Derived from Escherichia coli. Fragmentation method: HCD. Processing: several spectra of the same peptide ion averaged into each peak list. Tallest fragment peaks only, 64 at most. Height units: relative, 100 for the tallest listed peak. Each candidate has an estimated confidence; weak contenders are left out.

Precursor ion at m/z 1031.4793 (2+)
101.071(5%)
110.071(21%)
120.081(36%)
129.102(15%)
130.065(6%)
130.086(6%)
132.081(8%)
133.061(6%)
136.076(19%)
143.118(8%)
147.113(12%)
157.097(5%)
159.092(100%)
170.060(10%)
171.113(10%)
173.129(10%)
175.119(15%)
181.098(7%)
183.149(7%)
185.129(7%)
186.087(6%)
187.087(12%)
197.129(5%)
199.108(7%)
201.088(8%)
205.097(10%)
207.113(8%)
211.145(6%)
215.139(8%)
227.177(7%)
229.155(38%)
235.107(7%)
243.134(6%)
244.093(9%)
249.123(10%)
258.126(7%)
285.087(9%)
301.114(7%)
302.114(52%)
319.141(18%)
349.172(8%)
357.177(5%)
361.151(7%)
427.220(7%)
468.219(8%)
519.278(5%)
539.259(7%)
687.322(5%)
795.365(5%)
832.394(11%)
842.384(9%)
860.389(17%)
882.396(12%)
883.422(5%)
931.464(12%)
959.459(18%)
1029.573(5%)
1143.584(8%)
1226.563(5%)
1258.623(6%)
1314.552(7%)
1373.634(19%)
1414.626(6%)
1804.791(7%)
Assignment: FGSSISGSHVAIDDIEGAWN
Est. probability: 0.90
Mods: none
Elemental formula: C90H132N24O32
Monoisotopic mass: 2060.9439 Da
Matched intensity: 53%
Protein match: Glutamine synthetase (glnA, P0A9C5)
Protein's organism: Escherichia coli
Residues whose order the peaks leave open: F1-G2, S3-H9, A11-I12, I15-A18
Explained peaks:
101.071(5%) [n/a]
110.071(21%) [H immonium]
120.081(36%) [F immonium]
129.102(15%) [n/a]
130.065(6%) [n/a]
130.086(6%) [n/a]
132.081(8%) [n/a]
133.061(6%) [y1]
136.076(19%) [n/a]
143.118(8%) [int(VA-CO)]
147.113(12%) [n/a]
157.097(5%) [n/a]
159.092(100%) [W immonium]
170.060(10%) [n/a]
171.113(10%) [int(VA)]
173.129(10%) [n/a]
175.119(15%) [n/a]
181.098(7%) [n/a]
183.149(7%) [n/a]
185.129(7%) [int(AI)]
186.087(6%) [n/a]
187.087(12%) [b2-H2O]
197.129(5%) [n/a]
199.108(7%) [n/a]
201.088(8%) [n/a]
205.097(10%) [b2]
207.113(8%) [n/a]
211.145(6%) [n/a]
215.139(8%) [int(IE-CO)]
227.177(7%) [n/a]
229.155(38%) [n/a]
235.107(7%) [n/a]
243.134(6%) [int(IE)]
244.093(9%) [n/a]
249.123(10%) [n/a]
258.126(7%) [int(AW)]
285.087(9%) [n/a]
301.114(7%) [n/a]
302.114(52%) [y2-NH3]
319.141(18%) [y2]
349.172(8%) [n/a]
357.177(5%) [n/a]
361.151(7%) [b4-H2O]
427.220(7%) [n/a]
468.219(8%) [n/a]
519.278(5%) [n/a]
539.259(7%) [n/a]
687.322(5%) [b14 2+]
795.365(5%) [n/a]
832.394(11%) [a9]
842.384(9%) [n/a]
860.389(17%) [b9]
882.396(12%) [n/a]
883.422(5%) [n/a]
931.464(12%) [a10]
959.459(18%) [b10]
1029.573(5%) [n/a]
1143.584(8%) [b12]
1226.563(5%) [n/a]
1258.623(6%) [n/a]
1314.552(7%) [n/a]
1373.634(19%) [b14]
1414.626(6%) [n/a]
1804.791(7%) [n/a]